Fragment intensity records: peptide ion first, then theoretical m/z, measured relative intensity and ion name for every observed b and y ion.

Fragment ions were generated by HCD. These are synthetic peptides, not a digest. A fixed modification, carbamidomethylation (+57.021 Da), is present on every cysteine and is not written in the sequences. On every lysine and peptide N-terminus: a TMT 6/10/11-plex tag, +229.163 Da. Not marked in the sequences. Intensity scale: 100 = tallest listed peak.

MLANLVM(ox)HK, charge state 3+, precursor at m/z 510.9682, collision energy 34
m/z = 257.171; intensity = 36; annotation = y(2)^2+
m/z = 330.689; intensity = 21; annotation = y(3)^2+
m/z = 361.211; intensity = 5; annotation = b(1)
m/z = 376.276; intensity = 52; annotation = y(1)
m/z = 380.223; intensity = 6; annotation = y(4)^2+
m/z = 436.765; intensity = 3; annotation = y(5)^2+
m/z = 474.295; intensity = 13; annotation = b(2)
m/z = 513.335; intensity = 60; annotation = y(2)
m/z = 545.332; intensity = 20; annotation = b(3)
m/z = 659.375; intensity = 100; annotation = b(4)
m/z = 660.370; intensity = 59; annotation = y(3)
m/z = 759.438; intensity = 4; annotation = y(4)
m/z = 772.459; intensity = 68; annotation = b(5)
m/z = 871.527; intensity = 16; annotation = b(6)
m/z = 872.523; intensity = 9; annotation = y(5)
m/z = 1018.563; intensity = 4; annotation = b(7)

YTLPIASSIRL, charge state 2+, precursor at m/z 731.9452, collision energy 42
m/z = 132.102; intensity = 2; annotation = y(1)
m/z = 288.203; intensity = 18; annotation = y(2)
m/z = 393.234; intensity = 78; annotation = b(1)
m/z = 401.287; intensity = 8; annotation = y(3)
m/z = 488.319; intensity = 5; annotation = y(4)
m/z = 494.281; intensity = 91; annotation = b(2)
m/z = 575.351; intensity = 6; annotation = y(5)
m/z = 607.365; intensity = 100; annotation = b(3)
m/z = 646.388; intensity = 9; annotation = y(6)
m/z = 666.398; intensity = 7; annotation = b(10)^2+
m/z = 704.418; intensity = 6; annotation = b(4)
m/z = 759.472; intensity = 3; annotation = y(7)
m/z = 817.502; intensity = 18; annotation = b(5)
m/z = 856.525; intensity = 40; annotation = y(8)
m/z = 888.539; intensity = 9; annotation = b(6)
m/z = 969.609; intensity = 8; annotation = y(9)
m/z = 975.571; intensity = 4; annotation = b(7)
m/z = 1062.603; intensity = 4; annotation = b(8)
m/z = 1070.657; intensity = 13; annotation = y(10)

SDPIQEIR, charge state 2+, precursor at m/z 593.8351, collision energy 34
m/z = 175.119; intensity = 21; annotation = y(1)
m/z = 288.203; intensity = 51; annotation = y(2)
m/z = 317.202; intensity = 7; annotation = b(1)
m/z = 417.246; intensity = 1; annotation = y(3)
m/z = 432.229; intensity = 94; annotation = b(2)
m/z = 529.282; intensity = 7; annotation = b(3)
m/z = 545.304; intensity = 2; annotation = y(4)
m/z = 642.366; intensity = 17; annotation = b(4)
m/z = 755.441; intensity = 100; annotation = y(6)
m/z = 770.425; intensity = 13; annotation = b(5)
m/z = 870.468; intensity = 4; annotation = y(7)
m/z = 899.467; intensity = 37; annotation = b(6)
m/z = 1012.551; intensity = 6; annotation = b(7)

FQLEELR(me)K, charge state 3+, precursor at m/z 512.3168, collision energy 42
m/z = 273.700; intensity = 4; annotation = y(2)^2+
m/z = 330.242; intensity = 100; annotation = y(3)^2+
m/z = 376.276; intensity = 95; annotation = y(1)
m/z = 377.239; intensity = 41; annotation = b(1)
m/z = 394.763; intensity = 18; annotation = y(4)^2+
m/z = 459.285; intensity = 4; annotation = y(5)^2+
m/z = 505.297; intensity = 97; annotation = b(2)
m/z = 515.827; intensity = 6; annotation = y(6)^2+
m/z = 579.856; intensity = 20; annotation = y(7)^2+
m/z = 618.381; intensity = 42; annotation = b(3)
m/z = 659.477; intensity = 4; annotation = y(3)
m/z = 747.424; intensity = 57; annotation = b(4)
m/z = 876.466; intensity = 49; annotation = b(5)
m/z = 917.562; intensity = 7; annotation = y(5)
m/z = 989.551; intensity = 6; annotation = b(6)
m/z = 1030.646; intensity = 6; annotation = y(6)
m/z = 1158.704; intensity = 3; annotation = y(7)

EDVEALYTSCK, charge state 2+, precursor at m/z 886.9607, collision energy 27
m/z = 359.213; intensity = 1; annotation = b(1)
m/z = 474.240; intensity = 3; annotation = b(2)
m/z = 573.308; intensity = 1; annotation = b(3)
m/z = 623.338; intensity = 1; annotation = y(3)
m/z = 702.351; intensity = 2; annotation = b(4)
m/z = 724.386; intensity = 2; annotation = y(4)
m/z = 773.388; intensity = 2; annotation = b(5)
m/z = 886.472; intensity = 9; annotation = b(6)
m/z = 887.449; intensity = 100; annotation = y(5)
m/z = 1049.535; intensity = 1; annotation = b(7)
m/z = 1071.571; intensity = 1; annotation = y(7)
m/z = 1200.613; intensity = 1; annotation = y(8)
m/z = 1299.682; intensity = 1; annotation = y(9)

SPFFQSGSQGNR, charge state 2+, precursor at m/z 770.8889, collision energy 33
m/z = 175.119; intensity = 20; annotation = y(1)
m/z = 289.162; intensity = 2; annotation = y(2)
m/z = 317.202; intensity = 100; annotation = b(1)
m/z = 346.183; intensity = 4; annotation = y(3)
m/z = 414.255; intensity = 1; annotation = b(2)
m/z = 474.242; intensity = 2; annotation = y(4)
m/z = 561.323; intensity = 13; annotation = b(3)
m/z = 612.791; intensity = 15; annotation = y(11)^2+
m/z = 618.295; intensity = 8; annotation = y(6)
m/z = 705.327; intensity = 17; annotation = y(7)
m/z = 708.392; intensity = 14; annotation = b(4)
m/z = 833.386; intensity = 12; annotation = y(8)
m/z = 836.450; intensity = 14; annotation = b(5)
m/z = 923.482; intensity = 6; annotation = b(6)
m/z = 980.454; intensity = 17; annotation = y(9)
m/z = 1067.536; intensity = 9; annotation = b(8)
m/z = 1127.523; intensity = 6; annotation = y(10)
m/z = 1195.594; intensity = 3; annotation = b(9)
m/z = 1224.576; intensity = 65; annotation = y(11)
m/z = 1366.659; intensity = 6; annotation = b(11)

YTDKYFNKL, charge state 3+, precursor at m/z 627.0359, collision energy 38
m/z = 393.234; intensity = 37; annotation = b(1)
m/z = 483.787; intensity = 17; annotation = b(4)^2+
m/z = 489.360; intensity = 29; annotation = y(2)
m/z = 494.281; intensity = 11; annotation = b(2)
m/z = 565.318; intensity = 16; annotation = b(5)^2+
m/z = 603.403; intensity = 26; annotation = y(3)
m/z = 609.308; intensity = 84; annotation = b(3)
m/z = 635.900; intensity = 100; annotation = y(6)^2+
m/z = 638.853; intensity = 11; annotation = b(6)^2+
m/z = 693.413; intensity = 12; annotation = y(7)^2+
m/z = 695.874; intensity = 15; annotation = b(7)^2+
m/z = 743.937; intensity = 25; annotation = y(8)^2+
m/z = 750.471; intensity = 24; annotation = y(4)
m/z = 913.534; intensity = 17; annotation = y(5)
m/z = 966.566; intensity = 4; annotation = b(4)

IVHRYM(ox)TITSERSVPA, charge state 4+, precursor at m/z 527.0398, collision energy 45
m/z = 187.108; intensity = 100; annotation = y(2)
m/z = 245.832; intensity = 2; annotation = b(4)^3+
m/z = 290.194; intensity = 5; annotation = b(3)^2+
m/z = 300.187; intensity = 5; annotation = b(5)^3+
m/z = 343.254; intensity = 25; annotation = b(1)
m/z = 349.199; intensity = 7; annotation = b(6)^3+
m/z = 368.245; intensity = 24; annotation = b(4)^2+
m/z = 382.881; intensity = 3; annotation = b(7)^3+
m/z = 442.323; intensity = 23; annotation = b(2)
m/z = 449.777; intensity = 7; annotation = b(5)^2+
m/z = 523.294; intensity = 9; annotation = b(6)^2+
m/z = 529.309; intensity = 7; annotation = y(5)
m/z = 573.818; intensity = 9; annotation = b(7)^2+
m/z = 578.317; intensity = 23; annotation = b(12)^3+
m/z = 588.302; intensity = 2; annotation = y(15)^3+
m/z = 607.328; intensity = 7; annotation = b(13)^3+
m/z = 630.360; intensity = 4; annotation = b(8)^2+
m/z = 658.352; intensity = 4; annotation = y(6)
m/z = 680.884; intensity = 4; annotation = b(9)^2+
m/z = 724.400; intensity = 2; annotation = b(10)^2+
m/z = 745.384; intensity = 19; annotation = y(7)
m/z = 788.921; intensity = 7; annotation = b(11)^2+
m/z = 846.432; intensity = 21; annotation = y(8)

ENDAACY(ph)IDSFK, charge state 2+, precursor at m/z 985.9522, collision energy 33
m/z = 359.213; intensity = 26; annotation = b(1)
m/z = 376.276; intensity = 59; annotation = y(1)
m/z = 473.256; intensity = 10; annotation = b(2)
m/z = 523.344; intensity = 15; annotation = y(2)
m/z = 588.283; intensity = 100; annotation = b(3)
m/z = 610.376; intensity = 99; annotation = y(3)
m/z = 659.320; intensity = 24; annotation = b(4)
m/z = 725.403; intensity = 20; annotation = y(4)
m/z = 730.357; intensity = 24; annotation = b(5)
m/z = 838.487; intensity = 11; annotation = y(5)
m/z = 890.388; intensity = 10; annotation = b(6)
m/z = 1081.517; intensity = 7; annotation = y(6)
m/z = 1133.417; intensity = 9; annotation = b(7)
m/z = 1241.547; intensity = 9; annotation = y(7)
m/z = 1246.501; intensity = 9; annotation = b(8)
m/z = 1312.585; intensity = 12; annotation = y(8)
m/z = 1361.528; intensity = 34; annotation = b(9)
m/z = 1383.622; intensity = 32; annotation = y(9)
m/z = 1448.560; intensity = 3; annotation = b(10)
m/z = 1498.649; intensity = 5; annotation = y(10)
m/z = 1595.629; intensity = 6; annotation = b(11)